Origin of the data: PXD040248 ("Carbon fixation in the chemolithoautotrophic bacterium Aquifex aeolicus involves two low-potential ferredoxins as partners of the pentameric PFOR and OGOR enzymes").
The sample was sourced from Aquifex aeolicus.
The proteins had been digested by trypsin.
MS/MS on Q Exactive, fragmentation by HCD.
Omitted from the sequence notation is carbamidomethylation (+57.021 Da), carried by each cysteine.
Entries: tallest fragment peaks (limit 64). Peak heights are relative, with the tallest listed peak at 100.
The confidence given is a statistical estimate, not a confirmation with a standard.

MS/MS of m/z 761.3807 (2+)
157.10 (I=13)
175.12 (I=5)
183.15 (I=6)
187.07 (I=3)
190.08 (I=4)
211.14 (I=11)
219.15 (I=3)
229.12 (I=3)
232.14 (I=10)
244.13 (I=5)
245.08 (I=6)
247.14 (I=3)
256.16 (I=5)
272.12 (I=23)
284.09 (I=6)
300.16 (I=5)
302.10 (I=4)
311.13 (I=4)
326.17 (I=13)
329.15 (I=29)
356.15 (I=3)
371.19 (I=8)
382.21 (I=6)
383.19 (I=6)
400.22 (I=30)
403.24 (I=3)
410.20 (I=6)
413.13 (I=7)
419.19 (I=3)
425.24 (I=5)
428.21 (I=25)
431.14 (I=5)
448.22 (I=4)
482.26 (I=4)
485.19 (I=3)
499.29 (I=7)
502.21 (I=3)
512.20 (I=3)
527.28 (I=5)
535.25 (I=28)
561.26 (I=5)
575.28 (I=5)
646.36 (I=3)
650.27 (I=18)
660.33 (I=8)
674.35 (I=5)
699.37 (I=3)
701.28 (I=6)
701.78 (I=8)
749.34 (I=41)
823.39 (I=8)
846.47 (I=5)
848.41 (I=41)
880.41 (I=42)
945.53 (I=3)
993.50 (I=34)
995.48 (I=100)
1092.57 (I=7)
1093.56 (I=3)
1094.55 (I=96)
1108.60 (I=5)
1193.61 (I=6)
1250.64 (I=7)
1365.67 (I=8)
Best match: GVDGVVFVVDSSEGR, firm, 99%
Mods: none
Chemical formula: C65H104N18O24
Monoisotopic mass: 1520.7471 Da
Matched intensity: 68%
From protein: Gliding motility protein (mglA1, O67509)
Location: 89-103
Measured neutral mass: 1520.747 Da
Residues whose order the peaks leave open: G1-V2, S12-E13
Matched peaks: 175.12 = y1; 232.14 = y2; 448.22 = y4; 535.25 = y5; 650.27 = y6; 749.34 = y7; 848.41 = y8; 995.48 = y9; 1094.55 = y10; 1193.61 = y11; 1250.64 = y12; 1365.67 = y13; 157.10 = b2; 272.12 = b3; 329.15 = b4; 428.21 = b5; 527.28 = b6; 674.35 = b7; 311.13 = b4-18; 410.20 = b5-18; 244.13 = a3; 400.22 = a5; 499.29 = a6; 646.36 = a7; 219.15 = int VF-28; 247.14 = int VF; 256.16 = int GVV; 371.19 = int VDGV; 403.24 = int GVVF
Further peaks fit a co-eluting peptide: EGDEVLGYVEEAGR [z=2] - 187.07 = b2; 302.10 = b3; 431.14 = b4; 561.26 = y5; 660.33 = y6; 823.39 = y7; 880.41 = y8; 993.50 = y9; 1092.57 = y10